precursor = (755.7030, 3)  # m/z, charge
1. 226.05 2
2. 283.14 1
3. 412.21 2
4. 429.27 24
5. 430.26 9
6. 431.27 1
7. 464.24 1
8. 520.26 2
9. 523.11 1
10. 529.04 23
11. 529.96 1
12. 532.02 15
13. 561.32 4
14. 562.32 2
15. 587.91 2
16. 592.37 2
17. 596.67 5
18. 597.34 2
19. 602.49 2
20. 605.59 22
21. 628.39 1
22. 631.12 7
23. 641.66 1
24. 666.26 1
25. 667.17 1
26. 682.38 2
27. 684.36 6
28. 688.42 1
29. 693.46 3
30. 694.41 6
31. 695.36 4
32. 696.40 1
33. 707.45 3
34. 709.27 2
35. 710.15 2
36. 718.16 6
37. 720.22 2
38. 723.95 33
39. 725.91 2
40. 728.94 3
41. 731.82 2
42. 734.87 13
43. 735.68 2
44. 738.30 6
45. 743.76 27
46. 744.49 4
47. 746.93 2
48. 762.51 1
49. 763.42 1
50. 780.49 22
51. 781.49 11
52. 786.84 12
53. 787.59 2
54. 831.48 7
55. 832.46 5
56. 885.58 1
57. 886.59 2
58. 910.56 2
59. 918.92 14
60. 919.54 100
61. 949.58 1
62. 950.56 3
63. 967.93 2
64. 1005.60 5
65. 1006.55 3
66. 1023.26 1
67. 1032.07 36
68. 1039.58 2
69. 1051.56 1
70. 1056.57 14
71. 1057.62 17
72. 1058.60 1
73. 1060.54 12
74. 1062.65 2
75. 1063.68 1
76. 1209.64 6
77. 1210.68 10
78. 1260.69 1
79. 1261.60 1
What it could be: {"(tmt)-YAQTSPQGM(ox)PQHPPAPQGQ": "firm"}
Modifications: a TMT 6/10/11-plex tag on the N-terminus and oxidation on M9
Formula: C95[13C]4H150N27[15N]O31S
Theoretical neutral mass: 2264.0847 Da
Share of listed intensity explained: 42%
Bonds covered: 10 of 18
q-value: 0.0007
From protein: Far upstream element-binding protein 1 (FUBP1, Q96AE4)
Neutral mass: 2264.087 Da
Peptide ends: one end was not made by the enzyme
Stretches of unproven order: Y1-Q3, P6-Q7, P10-Q11, P14-A15, P16-Q19
Ion assignments: y4 at 429.27, y4 iso1 at 430.26, y10(2+) at 529.04, b8(2+) at 532.02, b3 at 592.37, y6 at 597.34, y11(2+) at 602.49, b9(2+) at 605.59, y12(2+) at 631.12, b4 at 693.46, y7 at 694.41, y14(2+) at 743.76, b5 at 780.49, b5 iso1 at 781.49, y15(2+) or b12(2+) at 786.84, y8 at 831.48, b15(2+) at 918.92, b7 at 1005.60, b7 iso1 at 1006.55, y10 at 1056.57, b8 at 1062.65, b8 iso1 at 1063.68, b9 at 1209.64

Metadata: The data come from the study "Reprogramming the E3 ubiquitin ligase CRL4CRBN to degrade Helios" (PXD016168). The sample was taken from Homo sapiens. Sample details: run type: fraction series; strain: Jurkat; material: cells; health: T-cell acute lymphoblastic leukemia cell line; time: 4 hours; tmt channels: vehicle (DMSO) x3, ALV1 1 µM, ALV2 1 µM; fraction: 14. Digestion protease: trypsin. The peptide ions were fragmented by CID; the mass spectrometer was Orbitrap Fusion Lumos. Fragment masses are of low resolution, good to about 0.5 m/z.